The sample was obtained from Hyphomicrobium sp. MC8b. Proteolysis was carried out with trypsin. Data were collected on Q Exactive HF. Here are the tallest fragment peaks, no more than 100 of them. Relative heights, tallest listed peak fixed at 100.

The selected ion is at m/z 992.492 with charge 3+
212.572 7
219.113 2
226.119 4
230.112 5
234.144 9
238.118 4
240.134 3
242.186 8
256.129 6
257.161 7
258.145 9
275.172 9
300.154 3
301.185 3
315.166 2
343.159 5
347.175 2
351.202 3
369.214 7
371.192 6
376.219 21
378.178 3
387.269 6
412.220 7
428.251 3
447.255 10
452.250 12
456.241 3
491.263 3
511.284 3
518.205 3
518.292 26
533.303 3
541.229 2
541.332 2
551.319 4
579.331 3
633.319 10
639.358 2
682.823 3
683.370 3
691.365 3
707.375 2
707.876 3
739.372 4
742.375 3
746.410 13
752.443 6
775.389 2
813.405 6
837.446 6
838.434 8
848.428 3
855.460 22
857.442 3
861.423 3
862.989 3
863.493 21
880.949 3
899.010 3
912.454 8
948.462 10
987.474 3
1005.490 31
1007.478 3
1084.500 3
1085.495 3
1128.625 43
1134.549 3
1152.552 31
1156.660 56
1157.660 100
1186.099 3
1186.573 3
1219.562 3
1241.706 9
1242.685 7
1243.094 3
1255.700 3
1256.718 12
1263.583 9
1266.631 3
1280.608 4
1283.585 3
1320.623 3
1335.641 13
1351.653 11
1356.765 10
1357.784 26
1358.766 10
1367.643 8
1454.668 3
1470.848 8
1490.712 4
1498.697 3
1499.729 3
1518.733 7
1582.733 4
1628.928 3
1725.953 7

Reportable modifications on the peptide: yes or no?
Yes, it is modified: oxidation on M11.

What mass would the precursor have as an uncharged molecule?
Computed: 2974.454 Da. Method: (m/z − 1.00728) × 3.

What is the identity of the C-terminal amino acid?
K, lysine.

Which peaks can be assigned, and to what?
y11 1152.552
y10 1005.490
y5 518.292
y3 376.219
y7 746.410
y25-CH4SO++ 1335.641
b8++ 452.250
y13 1351.653
y9 948.462
y6 633.319
y4 447.255
y2 275.172
y2-NH3 258.145
y12-NH3 1263.583
b2 242.186
b16++ 912.454
y25++ 1367.643
y2-H2O 257.161
internal-GELA 371.192
y12 1280.608
b13++ 739.372
y8 861.423
b4 428.251
y10-H2O 987.474
y11-H2O 1134.549
internal-GEL 300.154
b15++ 848.428
b5 541.332
internal-KGE 315.166

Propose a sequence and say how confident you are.
IKGELAQYREM[Oxidation]AAFAQFGSDLDAATQK
Conf.: almost certain

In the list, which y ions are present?
y2, y3, y4, y5, y6, y7, y8, y9, y10, y11, y12, y13 and y25.

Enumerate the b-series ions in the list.
b2, b4, b5, b8, b13, b15 and b16.

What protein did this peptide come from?
ATP synthase subunit alpha (atpA, N0BI75, Hyphomicrobium denitrificans), residues 390 to 416.